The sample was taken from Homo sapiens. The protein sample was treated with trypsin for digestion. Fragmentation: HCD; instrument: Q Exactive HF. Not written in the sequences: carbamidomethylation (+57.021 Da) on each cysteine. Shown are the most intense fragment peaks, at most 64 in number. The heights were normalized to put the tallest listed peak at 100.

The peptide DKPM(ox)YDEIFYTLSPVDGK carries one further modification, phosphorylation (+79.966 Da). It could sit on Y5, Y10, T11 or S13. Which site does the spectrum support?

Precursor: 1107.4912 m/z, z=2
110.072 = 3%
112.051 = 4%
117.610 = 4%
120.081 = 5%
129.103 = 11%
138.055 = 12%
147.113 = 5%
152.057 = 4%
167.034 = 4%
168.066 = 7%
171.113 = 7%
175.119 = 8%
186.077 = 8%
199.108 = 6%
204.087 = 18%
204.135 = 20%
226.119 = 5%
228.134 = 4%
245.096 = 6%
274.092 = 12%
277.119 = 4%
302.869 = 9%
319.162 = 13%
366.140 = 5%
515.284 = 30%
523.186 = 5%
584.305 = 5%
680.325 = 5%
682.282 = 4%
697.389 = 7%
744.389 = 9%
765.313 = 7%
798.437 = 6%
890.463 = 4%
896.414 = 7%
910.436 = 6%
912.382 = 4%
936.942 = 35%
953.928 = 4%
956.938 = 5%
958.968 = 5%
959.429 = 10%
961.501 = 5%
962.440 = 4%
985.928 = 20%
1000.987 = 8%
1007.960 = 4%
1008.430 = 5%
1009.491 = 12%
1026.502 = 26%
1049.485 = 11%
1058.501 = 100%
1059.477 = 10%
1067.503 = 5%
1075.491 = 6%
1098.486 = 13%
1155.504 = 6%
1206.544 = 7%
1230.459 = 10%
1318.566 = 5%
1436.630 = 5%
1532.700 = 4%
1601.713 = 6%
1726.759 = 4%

The fragment evidence, y6 at 682.282 and b12 at 1532.700, agrees with S13 but not with T11. S13 accounts for y8 at 896.414, b10 at 1318.566 and b12 at 1532.700, which Y10 cannot do. Judged by y8 at 896.414, y9 at 1059.477 and y10 at 1206.544, the fit is to S13 and not to Y5. It sits on S13: DKPM(ox)YDEIFYTLS(ph)PVDGK.

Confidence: 99%
Ions assigned:
120.081	F immonium
129.103	y1-18
147.113	y1
204.135	y2
226.119	b2-18
245.096	internal-PM(ox)
319.162	y3
515.284	y5
523.186	internal-PM(ox)YD
584.305	y6-98
682.282	y6
697.389	y7-98
765.313	internal-PM(ox)YDEI
798.437	y8-98
896.414	y8
936.942	y16-98(2+)
953.928	y16-64(2+)
956.938	b16-98(2+)
961.501	y9-98
985.928	y16(2+)
1000.987	y17-98(2+)
1008.430	b8
1058.501	precursor-98(2+)
1059.477	y9
1075.491	precursor-64(2+)
1098.486	precursor-18(2+)
1155.504	b9
1206.544	y10
1318.566	b10
1532.700	b12
1601.713	b13-98
1726.759	y14